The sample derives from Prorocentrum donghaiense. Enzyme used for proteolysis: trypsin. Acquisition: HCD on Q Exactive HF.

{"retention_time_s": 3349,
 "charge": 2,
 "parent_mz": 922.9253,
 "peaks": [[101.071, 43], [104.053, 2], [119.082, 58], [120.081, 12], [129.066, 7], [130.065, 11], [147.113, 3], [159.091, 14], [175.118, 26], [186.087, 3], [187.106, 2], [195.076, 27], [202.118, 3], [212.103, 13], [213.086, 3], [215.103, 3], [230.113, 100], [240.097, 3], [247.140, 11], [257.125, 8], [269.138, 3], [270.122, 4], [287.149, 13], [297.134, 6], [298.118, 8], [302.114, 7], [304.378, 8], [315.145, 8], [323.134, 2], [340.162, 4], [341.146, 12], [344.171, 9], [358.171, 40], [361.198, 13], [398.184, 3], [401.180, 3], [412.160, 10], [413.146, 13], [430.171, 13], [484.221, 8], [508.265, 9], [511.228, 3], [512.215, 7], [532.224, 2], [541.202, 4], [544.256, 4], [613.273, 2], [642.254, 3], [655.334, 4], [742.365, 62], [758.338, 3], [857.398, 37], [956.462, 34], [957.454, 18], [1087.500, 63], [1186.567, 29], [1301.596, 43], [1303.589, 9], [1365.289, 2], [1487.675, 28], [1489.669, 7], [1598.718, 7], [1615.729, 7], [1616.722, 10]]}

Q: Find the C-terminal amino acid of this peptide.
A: Arginine (R)

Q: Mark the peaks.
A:
  175.118 y1
  361.198 y2
  508.265 y3
  655.334 y4
  742.365 y5
  857.398 y6
  956.462 y7
  1087.500 y8
  1186.567 y9
  1301.596 y10
  1487.675 y11
  1615.729 y12
  230.113 b2
  358.171 b3
  544.256 b4
  758.338 b6
  344.171 y2-NH3
  1598.718 y12-NH3
  212.103 b2-H2O
  213.086 b2-NH3
  340.162 b3-H2O
  341.146 b3-NH3
  642.254 b5-NH3
  202.118 a2
  187.106 DV-CO internal
  215.103 DV internal
  257.125 QQ internal
  287.149 QW-CO internal
  302.114 WD internal
  315.145 QW internal
  401.180 WDV internal
  430.171 QWD internal
  532.224 WDVM internal
  101.071 immonium Q
  104.053 immonium M
  120.081 immonium F
  159.091 immonium W
  1616.722 y12 iso1

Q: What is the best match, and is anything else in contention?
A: TQQWDVMVDSFFWR 99%

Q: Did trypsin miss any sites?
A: No.

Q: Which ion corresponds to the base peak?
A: The ion at m/z 230.113 is b2, corresponding to the first 2 residues (TQ), charge 1+.

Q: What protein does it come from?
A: 40S ribosomal protein SA (PCOR1329_LOCUS17109, A0ABN9R2S4, Prorocentrum cordatum), residues 685 to 698; the same sequence is also encoded elsewhere (other genes: 3).

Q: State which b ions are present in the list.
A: b2, b3, b4 and b6.